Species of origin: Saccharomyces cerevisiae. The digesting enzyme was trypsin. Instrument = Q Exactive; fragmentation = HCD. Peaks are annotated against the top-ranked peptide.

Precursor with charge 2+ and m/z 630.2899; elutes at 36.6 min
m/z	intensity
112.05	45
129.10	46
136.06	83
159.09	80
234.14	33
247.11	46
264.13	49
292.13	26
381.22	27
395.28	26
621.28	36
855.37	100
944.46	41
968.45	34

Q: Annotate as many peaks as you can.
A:
| m/z | ion |
|---|---|
| 129.10 | y1-H2O |
| 234.14 | y2 |
| 264.13 | a2 |
| 292.13 | b2 |
| 381.22 | y3 |
| 621.28 | b5 |
| 855.37 | y7 |
| 968.45 | y8 |

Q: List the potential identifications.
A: QYLSEEEFSK [high]

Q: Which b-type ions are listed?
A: b2 and b5.

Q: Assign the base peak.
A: At m/z 855.37 the ion is y7, which denotes the last 7 residues (SEEEFSK), charge 1+.

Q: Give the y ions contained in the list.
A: y2, y3, y7 and y8.